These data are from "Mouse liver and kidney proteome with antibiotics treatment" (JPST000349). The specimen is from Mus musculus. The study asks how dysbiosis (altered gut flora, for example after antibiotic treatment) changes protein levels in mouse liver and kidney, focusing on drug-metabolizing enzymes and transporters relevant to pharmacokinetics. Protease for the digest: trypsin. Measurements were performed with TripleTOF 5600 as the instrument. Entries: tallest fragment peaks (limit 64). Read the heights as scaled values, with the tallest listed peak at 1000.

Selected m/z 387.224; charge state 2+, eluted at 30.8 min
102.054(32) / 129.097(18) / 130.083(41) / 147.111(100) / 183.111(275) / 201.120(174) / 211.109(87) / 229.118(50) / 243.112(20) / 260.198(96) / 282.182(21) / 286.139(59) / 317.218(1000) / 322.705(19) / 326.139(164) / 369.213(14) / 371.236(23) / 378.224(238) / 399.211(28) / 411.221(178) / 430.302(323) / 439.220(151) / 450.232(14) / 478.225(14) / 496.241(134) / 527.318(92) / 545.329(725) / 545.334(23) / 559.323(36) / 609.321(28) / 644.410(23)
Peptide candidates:
1. EVDLGLK (confidence 0.99)
Molecular formula: C34H60N8O12
Matched intensity: 83%
Source protein: Low-density lipoprotein receptor-related protein 2 (Lrp2, A2ARV4)
Precursor neutral mass: 772.433 Da
Labelled peaks: a1 at 102.054, y1 at 147.111, a2 at 201.120, b2-H2O at 211.109, b2 at 229.118, y2 at 260.198, internal DLG at 286.139, y3 at 317.218, y6(2+) at 322.705, b3-H2O at 326.139, precursor-H2O(2+) at 378.224, y4 at 430.302, b4-H2O at 439.220, b5-H2O at 496.241, y5-H2O at 527.318, y5 at 545.329, b6-H2O at 609.321, y6 at 644.410